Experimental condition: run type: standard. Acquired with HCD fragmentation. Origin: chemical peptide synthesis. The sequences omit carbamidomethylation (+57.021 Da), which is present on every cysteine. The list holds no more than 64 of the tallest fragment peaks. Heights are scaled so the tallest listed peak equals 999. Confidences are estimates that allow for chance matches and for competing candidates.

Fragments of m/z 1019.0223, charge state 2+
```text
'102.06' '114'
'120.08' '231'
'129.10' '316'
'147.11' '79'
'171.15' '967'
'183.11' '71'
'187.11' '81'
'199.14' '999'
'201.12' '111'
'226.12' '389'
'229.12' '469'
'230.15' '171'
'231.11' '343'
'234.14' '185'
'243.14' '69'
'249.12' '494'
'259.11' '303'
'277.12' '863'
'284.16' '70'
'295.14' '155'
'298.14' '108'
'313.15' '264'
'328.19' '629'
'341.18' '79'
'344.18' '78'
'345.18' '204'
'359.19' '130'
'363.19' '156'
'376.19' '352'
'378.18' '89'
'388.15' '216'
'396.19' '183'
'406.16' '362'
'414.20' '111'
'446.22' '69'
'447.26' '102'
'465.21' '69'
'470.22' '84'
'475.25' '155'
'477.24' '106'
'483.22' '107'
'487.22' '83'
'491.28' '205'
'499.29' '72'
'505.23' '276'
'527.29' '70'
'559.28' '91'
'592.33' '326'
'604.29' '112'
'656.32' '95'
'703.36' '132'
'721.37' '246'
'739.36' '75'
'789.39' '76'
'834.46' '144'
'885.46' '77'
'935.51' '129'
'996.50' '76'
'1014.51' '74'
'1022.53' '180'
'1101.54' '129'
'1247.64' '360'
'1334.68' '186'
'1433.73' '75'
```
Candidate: VVEFEVSPQSTLETKESK
Confidence: 0.99
Modifications: none | Chemical formula: C89H145N21O33 | Error: -0.6 ppm | Cleavages seen: 15 of 17
Assignments: 102.06 = immonium E, 120.08 = immonium F, 129.10 = y1-H2O, 147.11 = y1, 171.15 = a2, 187.11 = internal VS, 199.14 = b2, 201.12 = internal VE-CO, 226.12 = internal PQ, 229.12 = internal VE, 230.15 = internal TK, 234.14 = y2, 243.14 = internal LE, 249.12 = internal EF-CO, 259.11 = internal EF-H2O, 277.12 = internal EF, 284.16 = internal VSP, 295.14 = internal SPQ-H2O, 313.15 = internal SPQ, 328.19 = b3, 341.18 = internal ETK-H2O, 344.18 = internal TLE, 345.18 = y3-H2O, 359.19 = internal ETK, 363.19 = y3, 376.19 = internal VEF, 388.15 = internal EFE-H2O, 406.16 = internal EFE, 414.20 = internal PQST, 446.22 = internal TKES, 447.26 = a4, 475.25 = b4, 491.28 = y4, 505.23 = internal VEFE, 592.33 = y5, 604.29 = b5, 656.32 = internal PQSTLE, 703.36 = b6, 721.37 = y6, 834.46 = y7, 935.51 = y8, 1022.53 = y9, 1247.64 = y11, 1334.68 = y12, 1433.73 = y13